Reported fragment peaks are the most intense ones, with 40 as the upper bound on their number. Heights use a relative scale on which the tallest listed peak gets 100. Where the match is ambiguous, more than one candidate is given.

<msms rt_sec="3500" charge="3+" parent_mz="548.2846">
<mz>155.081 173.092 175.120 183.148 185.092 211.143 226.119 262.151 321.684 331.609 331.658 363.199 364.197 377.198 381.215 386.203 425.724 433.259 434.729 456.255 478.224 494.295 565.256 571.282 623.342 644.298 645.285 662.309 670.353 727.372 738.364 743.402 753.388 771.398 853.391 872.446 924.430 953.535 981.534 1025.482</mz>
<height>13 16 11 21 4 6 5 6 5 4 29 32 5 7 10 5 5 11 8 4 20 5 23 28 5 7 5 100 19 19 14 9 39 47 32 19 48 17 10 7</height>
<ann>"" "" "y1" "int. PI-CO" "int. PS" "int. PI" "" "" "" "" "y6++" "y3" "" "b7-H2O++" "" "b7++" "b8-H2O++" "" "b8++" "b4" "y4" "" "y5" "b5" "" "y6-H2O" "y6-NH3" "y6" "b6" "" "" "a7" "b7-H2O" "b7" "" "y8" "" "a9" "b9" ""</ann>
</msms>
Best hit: GRIEDVTPIPSDSTR
Confidence: high
Precursor error: -0.1 ppm | Matched intensity: 70% | Cleavages seen: 10 of 14 | Protein match: Small ribosomal subunit protein uS11 (Rps14, P62264) | Residues: 127-141 | Protein's organism: Mus musculus | Cleavage: one end was not made by the enzyme | Residues whose order the peaks leave open: G1-E4, S13-T14

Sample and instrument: The sample was taken from Mus musculus. For digestion, trypsin was used. MS/MS on Orbitrap Exploris 480, fragmentation by HCD.